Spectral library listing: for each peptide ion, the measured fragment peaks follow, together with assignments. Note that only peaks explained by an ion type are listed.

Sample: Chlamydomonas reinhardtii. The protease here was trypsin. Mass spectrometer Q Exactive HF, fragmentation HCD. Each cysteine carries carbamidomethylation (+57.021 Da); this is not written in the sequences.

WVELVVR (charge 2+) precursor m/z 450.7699
158.09	63 [y1-NH3]
159.09	982 [immonium W]
175.12	419 [y1]
199.14	45 [int VV]
213.16	47 [int LV]
229.12	43 [int VE]
243.13	75 [int EL]
257.16	155 [y2-NH3]
258.16	658 [a2]
274.19	115 [y2]
286.16	61 [b2]
342.20	91 [int VEL]
356.23	56 [y3-NH3]
373.26	148 [y3]
486.34	434 [y4]
597.37	187 [y5-H2O]
615.38	1000 [y5]
714.45	504 [y6]
Estimated probability: 99%

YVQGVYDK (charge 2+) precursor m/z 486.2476
101.07	126 [immonium Q]
129.10	224 [y1-H2O]
130.09	73 [y1-NH3]
136.08	1000 [immonium Y]
147.11	218 [y1]
186.09	38 [int QG]
228.13	38 [int VQ]
235.14	651 [a2]
244.13	34 [y2-H2O]
262.14	154 [y2]
263.14	82 [b2]
279.10	42 [int YD]
346.17	77 [y6-H2O²⁺]
373.19	71 [b3-H2O]
425.20	189 [y3]
581.29	126 [y5]
691.34	79 [y6-H2O]
709.35	112 [y6]
808.42	35 [y7]
Estimated probability: 99%

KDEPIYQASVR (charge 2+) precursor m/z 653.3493
101.11	110 [a1]
102.06	78 [immonium E]
136.08	192 [immonium Y]
175.12	614 [y1]
226.12	191 [b2-H2O]
227.10	147 [b2-NH3]
244.13	159 [b2]
355.16	151 [b3-H2O]
373.17	170 [b3]
432.26	82 [y4]
560.32	169 [y5]
644.34	392 [parent-H2O²⁺]
723.38	360 [y6]
836.46	104 [y7]
933.52	1000 [y8]
1062.56	292 [y9]
1177.59	400 [y10]
Estimated probability: 90%

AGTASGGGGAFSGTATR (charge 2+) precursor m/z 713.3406
172.07	94 [int GGG]
175.12	373 [y1]
212.10	646 [b3-H2O]
230.11	442 [b3]
276.17	113 [y2]
283.14	277 [b4-H2O]
347.21	152 [y3]
370.17	174 [b5-H2O]
505.27	182 [y5]
592.30	417 [y6]
704.33	186 [parent-H2O²⁺]
739.37	463 [y7]
810.41	147 [y8]
867.43	326 [y9]
924.46	396 [y10]
981.47	554 [y11]
1038.49	984 [y12]
1125.52	1000 [y13]
1196.56	114 [y14]
Estimated probability: 99%